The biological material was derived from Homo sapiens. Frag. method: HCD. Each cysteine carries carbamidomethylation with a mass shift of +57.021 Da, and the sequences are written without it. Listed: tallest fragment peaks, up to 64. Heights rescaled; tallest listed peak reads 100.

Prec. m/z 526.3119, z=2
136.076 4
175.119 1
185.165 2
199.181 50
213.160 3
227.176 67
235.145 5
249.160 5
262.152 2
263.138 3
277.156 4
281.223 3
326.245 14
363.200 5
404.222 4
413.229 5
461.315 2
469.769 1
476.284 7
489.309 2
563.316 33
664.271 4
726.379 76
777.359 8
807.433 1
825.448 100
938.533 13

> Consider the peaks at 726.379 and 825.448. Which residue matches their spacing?
Gap of 99.069 observed, consistent with residue mass 99.068 for valine (V).

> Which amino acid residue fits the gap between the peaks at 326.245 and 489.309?
They sit 163.064 apart, and that matches tyrosine (Y) (residue mass 163.063).

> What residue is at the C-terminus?
The residue is arginine (R).

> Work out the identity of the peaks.
- 175.12: y(1) +R
- 262.15: y(2) +S
- 363.20: y(3) +T
- 476.28: y(4) +I
- 563.32: y(5) +S
- 726.38: y(6) +Y
- 825.45: y(7) +V
- 413.23: y(7)(2+)
- 938.53: y(8) +L
- 469.77: y(8)(2+)
- 227.18: b(2) +IL
- 326.25: b(3) +V
- 489.31: b(4) +Y
- 807.43: y(7)-18
- 404.22: y(7)-18(2+)
- 199.18: a(2)
- 461.32: a(4)
- 185.17: int. LV-28
- 213.16: int. LV
- 235.15: int. VY-28
- 263.14: int. VY
- 136.08: immonium Y

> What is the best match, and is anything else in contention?
ILVYSITSR (99%)